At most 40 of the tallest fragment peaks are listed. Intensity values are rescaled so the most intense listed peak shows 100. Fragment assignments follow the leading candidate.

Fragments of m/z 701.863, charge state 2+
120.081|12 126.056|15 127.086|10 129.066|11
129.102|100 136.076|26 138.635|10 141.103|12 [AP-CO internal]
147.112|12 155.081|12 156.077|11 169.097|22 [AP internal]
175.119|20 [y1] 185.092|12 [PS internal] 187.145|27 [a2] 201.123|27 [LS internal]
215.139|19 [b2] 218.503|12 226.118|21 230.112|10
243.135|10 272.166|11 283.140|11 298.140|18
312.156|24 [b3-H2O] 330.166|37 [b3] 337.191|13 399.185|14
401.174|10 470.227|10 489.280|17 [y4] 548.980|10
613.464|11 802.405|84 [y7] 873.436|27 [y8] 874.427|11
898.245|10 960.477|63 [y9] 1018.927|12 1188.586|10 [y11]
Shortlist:
1. ITDLSAPSESINR | 99%
Intensity explained: 49%
Measured neutral mass: 1401.711 Da
Peptide ends: one end was not made by the enzyme

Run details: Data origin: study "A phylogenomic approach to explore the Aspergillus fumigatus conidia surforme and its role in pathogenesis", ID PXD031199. Recorded for this sample: material: conidial surface peptides (trypsin shaving); medium: potato dextrose agar. The enzyme used for digestion was trypsin. The mass spectrometer was Q Exactive HF.